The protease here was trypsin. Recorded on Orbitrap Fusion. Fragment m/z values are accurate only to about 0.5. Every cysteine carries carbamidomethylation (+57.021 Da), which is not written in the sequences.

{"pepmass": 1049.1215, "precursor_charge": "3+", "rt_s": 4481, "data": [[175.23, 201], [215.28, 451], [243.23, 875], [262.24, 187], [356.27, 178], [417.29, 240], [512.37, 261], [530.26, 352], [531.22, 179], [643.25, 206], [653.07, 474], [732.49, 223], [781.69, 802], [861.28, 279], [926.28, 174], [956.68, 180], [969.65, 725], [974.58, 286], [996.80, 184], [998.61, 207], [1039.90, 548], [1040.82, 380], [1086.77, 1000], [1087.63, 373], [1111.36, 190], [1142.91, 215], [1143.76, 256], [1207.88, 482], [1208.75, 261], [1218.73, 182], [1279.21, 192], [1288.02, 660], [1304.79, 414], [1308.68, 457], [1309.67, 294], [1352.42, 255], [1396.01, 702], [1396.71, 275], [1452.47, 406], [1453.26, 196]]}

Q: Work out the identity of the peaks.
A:
175.23: y1
262.24: y2
512.37: y4
1304.79: y11
653.07: y11^2
781.69: y13^2
926.28: y15^2
969.65: y16^2
1086.77: y18^2
1142.91: y19^2
1288.02: y21^2
1352.42: y22^2
1396.01: y23^2
1452.47: y24^2
243.23: b2
356.27: b3
732.49: b6
861.28: b7
974.58: b8
956.68: b8-H2O
1308.68: b22-H2O^2
215.28: a2
1207.88: y20^2 or y10

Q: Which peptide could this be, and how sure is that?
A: IELSECEIYASCEPCPM[Oxidation]CFGAIHLSR
Probability: 99%

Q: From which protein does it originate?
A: Guanosine deaminase (GSDA, Q94BU8), residues 96 to 121.

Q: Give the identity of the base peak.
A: The annotation at m/z 1086.77 is y18^2, which stands for the last 18 residues (YASCEPCPMCFGAIHLSR), charge 2+.

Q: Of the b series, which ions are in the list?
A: b2, b3, b6, b7 and b8.

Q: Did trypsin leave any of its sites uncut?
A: There are none.